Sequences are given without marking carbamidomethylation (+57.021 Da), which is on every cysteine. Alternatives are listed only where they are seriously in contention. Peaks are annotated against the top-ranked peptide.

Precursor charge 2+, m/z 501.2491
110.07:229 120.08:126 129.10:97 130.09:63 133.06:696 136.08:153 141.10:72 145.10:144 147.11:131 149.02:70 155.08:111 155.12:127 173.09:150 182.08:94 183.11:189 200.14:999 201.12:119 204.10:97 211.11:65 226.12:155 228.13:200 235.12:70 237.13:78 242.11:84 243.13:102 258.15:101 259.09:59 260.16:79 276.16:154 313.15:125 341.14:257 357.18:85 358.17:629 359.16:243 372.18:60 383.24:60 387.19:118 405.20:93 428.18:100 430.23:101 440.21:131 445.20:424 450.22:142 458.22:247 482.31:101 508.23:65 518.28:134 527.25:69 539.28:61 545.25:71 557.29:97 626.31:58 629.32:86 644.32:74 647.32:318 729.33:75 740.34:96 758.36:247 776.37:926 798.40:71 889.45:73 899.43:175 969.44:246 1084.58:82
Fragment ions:
133.06 → y1
145.10 → a2
155.08 → b2-H2O
173.09 → b2
204.10 → y2
226.12 → b3-H2O
242.11 → int. SPG
313.15 → int. SPGA
341.14 → b4-H2O
357.18 → int. AADV
358.17 → y4
359.16 → b4
428.18 → y5-NH3
430.23 → a5
440.21 → b5-H2O
445.20 → y5
458.22 → b5
527.25 → y6-NH3
539.28 → b6-H2O
557.29 → b6
626.31 → b7-H2O
644.32 → b7
798.40 → b9
Interpretation: TAADVVSPGAN
Certainty: very strong
PTMs: none | Calculated mass: 1000.4825 Da | Precursor mass error: +1.1 ppm | Matched intensity: 39% | Bond coverage: 7 of 10 | Source protein: OTU domain-containing protein 4 (OTUD4, Q01804) | Position in protein: 1000-1010 | Observed mass: 1000.484 Da | Peptide ends: one end was not made by the enzyme

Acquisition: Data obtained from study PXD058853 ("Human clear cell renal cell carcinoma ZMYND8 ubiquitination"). The sample was sourced from Homo sapiens. The study asks how the ubiquitin ligase adaptor SPOP modifies ZMYND8 in clear cell renal cell carcinoma and drives mTOR inhibitor resistance. For this dataset, tagged ZMYND8 was co-expressed with ubiquitin and SPOP in 293T cells and immunopurified (anti-HA or anti-Flag) to map ubiquitination sites. The sample: strain: HEK293T; material: cell lysate immunoprecipitate; genotype: overexpression of tagged ZMYND8, ubiquitin and SPOP. Protease: trypsin. What were the spectra measured on? LTQ Orbitrap Elite. Multiply charged fragments may be listed at their singly charged m/z, since the data were charge-deconvoluted.